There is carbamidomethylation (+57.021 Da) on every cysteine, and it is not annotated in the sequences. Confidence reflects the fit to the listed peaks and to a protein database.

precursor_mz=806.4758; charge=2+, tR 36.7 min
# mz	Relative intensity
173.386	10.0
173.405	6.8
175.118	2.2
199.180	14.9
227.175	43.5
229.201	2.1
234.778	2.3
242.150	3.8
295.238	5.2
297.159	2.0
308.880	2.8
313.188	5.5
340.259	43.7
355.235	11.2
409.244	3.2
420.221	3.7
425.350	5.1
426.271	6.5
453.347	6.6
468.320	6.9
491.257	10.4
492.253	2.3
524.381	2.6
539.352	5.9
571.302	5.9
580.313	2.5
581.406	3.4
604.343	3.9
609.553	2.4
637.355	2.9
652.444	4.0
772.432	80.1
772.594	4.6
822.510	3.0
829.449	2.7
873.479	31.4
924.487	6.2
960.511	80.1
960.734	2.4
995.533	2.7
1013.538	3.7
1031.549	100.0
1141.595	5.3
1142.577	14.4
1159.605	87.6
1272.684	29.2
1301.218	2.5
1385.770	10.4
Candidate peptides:
1. LLLLQASTPAIASASR - 0.99
Modified residues: none
Chemical formula: C71H126N20O22
Precursor mass error: +0.9 ppm
Species: Ferrimicrobium acidiphilum
Ions assigned:
- 175.12: y1 +R
- 420.22: y4 +SAS
- 491.26: y5 +A
- 604.34: y6 +I
- 772.43: y8 +PA
- 873.48: y9 +T
- 960.51: y10 +S
- 1031.55: y11 +A
- 1159.61: y12 +Q
- 580.31: y12^2+
- 1272.68: y13 +L
- 1385.77: y14 +L
- 227.18: b2 +LL
- 340.26: b3 +L
- 453.35: b4 +L
- 581.41: b5 +Q
- 652.44: b6 +A
- 1013.54: y11-H2O
- 1141.60: y12-H2O
- 1142.58: y12-NH3
- 571.30: y12-H2O^2+
- 822.51: b8-H2O
- 199.18: a2
- 425.35: a4
- 242.15: int(LQ)
- 313.19: int(LQA)
- 355.24: int(LLQ)
- 426.27: int(LLQA)
- 468.32: int(LLLQ)

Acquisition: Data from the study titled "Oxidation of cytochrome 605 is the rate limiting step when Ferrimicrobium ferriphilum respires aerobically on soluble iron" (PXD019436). The sample originates from Ferrimicrobium acidiphilum DSM 19497. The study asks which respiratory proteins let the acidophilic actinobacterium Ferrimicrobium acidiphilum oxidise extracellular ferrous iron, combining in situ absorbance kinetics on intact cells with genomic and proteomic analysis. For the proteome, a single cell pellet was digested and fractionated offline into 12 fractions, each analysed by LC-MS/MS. Recorded for this sample: run type: fraction series; strain: DSM 19497; material: cells; fraction: basic reverse phase fraction 05. Proteins were proteolysed with trypsin. Peptides were fragmented with HCD and the spectra were recorded on Orbitrap Fusion.